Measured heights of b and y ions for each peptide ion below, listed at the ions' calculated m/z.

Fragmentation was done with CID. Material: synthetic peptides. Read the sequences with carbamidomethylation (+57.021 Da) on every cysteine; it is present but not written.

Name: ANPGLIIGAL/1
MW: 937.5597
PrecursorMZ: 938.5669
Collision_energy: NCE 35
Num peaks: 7
453.246 30 b5
486.329 20 y5
566.330 310 b6
679.414 410 b7
736.435 280 b8
753.487 679 y8
807.472 999 b9

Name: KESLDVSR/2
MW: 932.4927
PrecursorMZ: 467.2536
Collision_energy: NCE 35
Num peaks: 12
175.119 20 y1
258.145 50 b2
262.151 30 y2
361.219 280 y3
458.261 999 b4
476.246 80 y4
573.288 140 b5
589.330 60 y5
672.356 10 b6
676.362 480 y6
759.388 20 b7
805.405 539 y7

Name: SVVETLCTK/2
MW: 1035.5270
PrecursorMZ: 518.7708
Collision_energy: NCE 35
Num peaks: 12
187.108 250 b2
248.160 30 y2
286.176 140 b3
408.191 190 y3
415.219 110 b4
425.721 500 y7 2+
622.323 260 y5
629.350 80 b6
751.365 420 y6
789.381 20 b7
850.434 999 y7
890.429 30 b8

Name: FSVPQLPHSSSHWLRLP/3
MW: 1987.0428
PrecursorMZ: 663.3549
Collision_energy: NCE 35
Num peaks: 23
235.108 20 b2
334.176 40 b3
385.256 10 y3
411.243 10 y6 2+
431.229 30 b4
498.340 40 y4
540.777 70 b10 2+
541.791 30 y9 2+
584.293 40 b11 2+
610.320 40 y10 2+
652.823 20 b12 2+
684.419 30 y5
715.389 50 y12 2+
769.424 20 b7
779.418 30 y13 2+
802.404 20 b14 2+
827.944 999 y14 2+
877.478 40 y15 2+
880.455 20 b15 2+
906.483 10 b8
920.995 40 y16 2+
936.997 50 b16 2+
1082.574 10 y9

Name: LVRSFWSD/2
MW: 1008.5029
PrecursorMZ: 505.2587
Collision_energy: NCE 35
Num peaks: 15
213.160 100 b2
221.077 490 y2
369.261 180 b3
395.224 140 b6 2+
407.156 210 y3
438.740 899 b7 2+
448.717 10 y7 2+
456.293 80 b4
554.225 20 y4
603.361 330 b5
641.257 80 y5
789.441 999 b6
797.358 300 y6
876.473 190 b7
896.426 20 y7